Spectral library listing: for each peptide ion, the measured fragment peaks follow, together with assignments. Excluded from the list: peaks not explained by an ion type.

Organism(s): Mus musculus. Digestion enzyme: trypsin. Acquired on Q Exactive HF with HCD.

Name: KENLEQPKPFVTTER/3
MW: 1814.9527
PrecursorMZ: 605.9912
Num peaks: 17
175.118 23 y1
240.134 9 b2-H2O
258.145 6 b2
425.231 9 y7^2
506.256 7 y4
592.829 5 y10-H2O^2
596.295 8 b5-H2O
597.297 8 b5-NH3
614.305 13 b5
725.342 11 b6-NH3
742.371 20 b6
752.398 9 y6
779.917 8 y13^2
821.427 9 b14^2
844.429 10 y14^2
849.446 100 y7
1074.588 16 y9
Confidence: 0.99

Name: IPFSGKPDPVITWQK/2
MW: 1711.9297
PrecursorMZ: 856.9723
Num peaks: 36
120.081 18 imm(F)
129.102 65 y1-H2O
130.086 15 y1-NH3
147.112 22 y1
159.091 17 imm(W)
183.149 20 a2
211.144 23 b2
257.159 13 y2-H2O
258.144 23 y2-NH3
273.154 8 int SGK
275.170 21 y2
332.160 19 int PFS
358.213 10 b3
389.181 10 int PFSG
445.242 10 b4
461.249 25 y3
502.264 8 b5
517.278 36 int PFSGK
562.298 43 y4
630.362 50 b6
675.378 15 y5
678.365 9 y12^2
791.414 9 y14-H2O^2
800.430 51 y14^2
842.443 30 b8
871.501 64 y7
1038.548 13 b10
1066.560 11 y9-NH3
1083.581 100 y9
1151.648 20 b11
1211.681 7 y10
1252.682 12 b12
1268.683 12 y11
1355.732 20 y12
1438.746 7 b13
1502.787 17 y13
Confidence: 0.99

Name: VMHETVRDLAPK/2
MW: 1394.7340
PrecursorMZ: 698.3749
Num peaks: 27
102.055 12 imm(E)
110.072 27 imm(H)
112.088 7 imm(R-NH3)
129.102 100 y1-H2O
129.113 8 imm(R)
130.087 19 y1-NH3
147.113 35 y1
203.122 16 a2
226.154 24 y2-H2O
244.166 99 y2
267.111 10 int HE
315.204 15 y3
368.177 18 b3
428.292 12 y4
484.735 8 b8^2
541.268 8 b9^2
576.799 12 b10^2
583.322 43 y10^2
648.845 10 y11^2
689.861 6 prec-NH3^2
899.538 20 y8
968.478 23 b8
1028.586 23 y9
1053.559 7 a9
1081.548 20 b9
1152.586 81 b10
1165.626 10 y10
Confidence: 0.99

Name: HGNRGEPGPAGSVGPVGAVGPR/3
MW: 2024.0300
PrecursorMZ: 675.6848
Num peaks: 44
155.081 6 int PG
175.119 4 y1
195.089 5 b2
226.118 5 int GPA
254.150 4 int VGP
326.151 7 b6^2
329.193 7 y3
376.724 12 y8^2
403.190 16 b8^2
405.233 4 y9^2
428.261 3 y4
451.713 10 b9^2
487.233 17 b10^2
499.299 6 y5
506.741 5 b11-H2O^2
515.745 17 b11^2
550.255 31 b12-H2O^2
556.323 30 y6
559.258 32 b12^2
599.789 11 b13-H2O^2
608.794 7 b13^2
610.837 3 y14^2
628.299 3 b14-H2O^2
637.307 15 b14^2
651.297 23 b6
655.388 11 y7
670.011 4 prec-NH3^3
687.878 5 y16^2
752.441 47 y8
792.440 4 y9-NH3
805.373 23 b8
809.463 100 y9
908.534 16 y10
944.488 12 y21^2
973.467 5 b10
995.564 8 y11
1030.473 4 b11
1052.581 27 y12
1099.490 9 b12-H2O
1117.516 5 b12
1123.615 9 y13
1188.586 7 a13
1216.577 9 b13
1273.586 7 b14
Confidence: 0.99

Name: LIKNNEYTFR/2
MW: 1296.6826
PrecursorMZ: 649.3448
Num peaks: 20
112.087 7 imm(R-NH3)
129.113 11 imm(R)
136.076 42 imm(Y)
158.093 5 y1-NH3
175.119 42 y1
199.181 57 a2
227.174 9 b2
423.236 7 y3
527.751 10 y8-NH3^2
528.252 12 y8-NH3^2 13C
536.264 74 y8^2
586.292 14 y4
592.806 12 y9^2
640.837 12 prec-NH3^2
715.342 16 y5
829.386 36 y6
926.399 8 y7-NH3
943.429 100 y7
1053.508 6 y8-H2O
1071.522 60 y8
Confidence: 0.90